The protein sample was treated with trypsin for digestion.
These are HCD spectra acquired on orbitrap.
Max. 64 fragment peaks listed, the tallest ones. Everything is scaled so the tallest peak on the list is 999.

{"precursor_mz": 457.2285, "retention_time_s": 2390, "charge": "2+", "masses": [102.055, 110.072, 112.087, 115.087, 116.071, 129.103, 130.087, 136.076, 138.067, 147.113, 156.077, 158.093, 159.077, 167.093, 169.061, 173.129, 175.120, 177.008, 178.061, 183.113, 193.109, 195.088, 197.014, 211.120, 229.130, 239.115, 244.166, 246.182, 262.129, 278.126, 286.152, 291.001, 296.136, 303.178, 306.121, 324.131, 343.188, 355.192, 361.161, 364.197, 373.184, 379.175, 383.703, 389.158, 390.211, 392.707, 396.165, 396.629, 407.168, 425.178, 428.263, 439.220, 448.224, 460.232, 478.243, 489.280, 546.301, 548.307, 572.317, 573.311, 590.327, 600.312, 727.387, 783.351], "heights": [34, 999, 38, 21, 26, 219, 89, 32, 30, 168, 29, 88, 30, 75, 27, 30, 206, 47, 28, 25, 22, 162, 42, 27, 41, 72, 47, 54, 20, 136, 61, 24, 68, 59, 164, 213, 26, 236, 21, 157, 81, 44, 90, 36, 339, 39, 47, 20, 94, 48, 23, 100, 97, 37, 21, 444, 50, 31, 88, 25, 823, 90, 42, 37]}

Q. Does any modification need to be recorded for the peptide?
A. No modifications to list.

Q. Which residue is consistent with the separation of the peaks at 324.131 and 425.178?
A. The two peaks differ by 101.047; this matches threonine (T), residue mass 101.048.

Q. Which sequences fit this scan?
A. EGHTVSGAR (very strong)

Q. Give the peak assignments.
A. Imm-H = 110.072; y(6) = 590.327; y(5) = 489.280; y(4) = 390.211; y(7)-H2O^2 = 355.192; b(3) = 324.131; y(1) = 175.120; b(3)-H2O = 306.121; int. GH = 195.088; y(7)^2 = 364.197; parent-H2O^2 = 448.224; b(4)-H2O = 407.168; y(8)-H2O^2 = 383.703; y(1)-NH3 = 158.093; y(6)-H2O = 572.317; y(4)-NH3 = 373.184; int. GH-CO = 167.093; int. HT = 239.115; a(3) = 296.136; y(3)-NH3 = 286.152; y(3) = 303.178; b(4) = 425.178; y(7) = 727.387; y(2)-NH3 = 229.130; y(8)^2 = 392.707; Imm-R-NH3 = 112.087; a(1) = 102.055; a(2) = 159.077; b(2)-H2O = 169.061; int. HT-CO = 211.120

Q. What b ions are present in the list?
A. b3 and b4.